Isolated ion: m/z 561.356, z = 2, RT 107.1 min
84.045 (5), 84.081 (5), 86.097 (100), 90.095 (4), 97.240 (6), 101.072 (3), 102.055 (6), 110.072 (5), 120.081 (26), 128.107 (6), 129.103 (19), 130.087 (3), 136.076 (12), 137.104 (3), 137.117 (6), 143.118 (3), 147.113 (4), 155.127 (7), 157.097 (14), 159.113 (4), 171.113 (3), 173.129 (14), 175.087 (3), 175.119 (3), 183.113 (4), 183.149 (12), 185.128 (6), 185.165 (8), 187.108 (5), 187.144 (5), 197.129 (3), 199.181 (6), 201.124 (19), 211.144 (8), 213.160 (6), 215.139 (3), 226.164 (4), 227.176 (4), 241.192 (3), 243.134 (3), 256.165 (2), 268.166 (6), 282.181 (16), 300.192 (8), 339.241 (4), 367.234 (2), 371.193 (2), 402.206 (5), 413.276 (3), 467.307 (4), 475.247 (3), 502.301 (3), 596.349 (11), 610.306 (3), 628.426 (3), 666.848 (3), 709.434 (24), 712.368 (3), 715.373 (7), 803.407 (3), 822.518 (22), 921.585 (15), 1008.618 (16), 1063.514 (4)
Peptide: ISVLLEQLAK(+8.01)
Probability correct: 0.99
Modified residues: a heavy SILAC label on K10
Formula: C45[13C]6H92N10[15N]2O15
Calculated monoisotopic mass: 1120.6947 Da
Intensity explained: 63%
Bonds covered: 8 of 9
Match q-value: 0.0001
Residues the ladder does not order: Q7-L8
Fragment annotation: 84.045 (imm(E-H2O)) | 86.097 (imm(L/I)) | 101.072 (imm(Q)) | 102.055 (imm(E)) | 137.117 (y1-H2O) | 155.127 (y1) | 159.113 (int(SV-CO)) | 173.129 (a2) | 183.113 (b2-H2O) | 185.128 (int(LA)) | 185.165 (int(VL-CO)) | 187.108 (int(SV)) | 199.181 (int(LL-CO)) | 201.124 (b2) | 213.160 (int(VL)) | 215.139 (int(LE-CO)) | 226.164 (y2) | 227.176 (int(LL)) | 243.134 (int(LE)) | 282.181 (b3-H2O) | 300.192 (b3) | 371.193 (int(LEQ)) | 413.276 (b4) | 467.307 (y4) | 596.349 (y5) | 709.434 (y6) | 822.518 (y7) | 921.585 (y8) | 1008.618 (y9)

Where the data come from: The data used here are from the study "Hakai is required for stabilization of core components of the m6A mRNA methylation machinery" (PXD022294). organism=Drosophila melanogaster. Recorded for this sample: strain: S2R+; material: cells; silac mix: Hakai knockdown (heavy) vs lacZ control knockdown (light), forward. Proteolysis was carried out with trypsin. Mass spectrometer Q Exactive Plus, fragmentation HCD.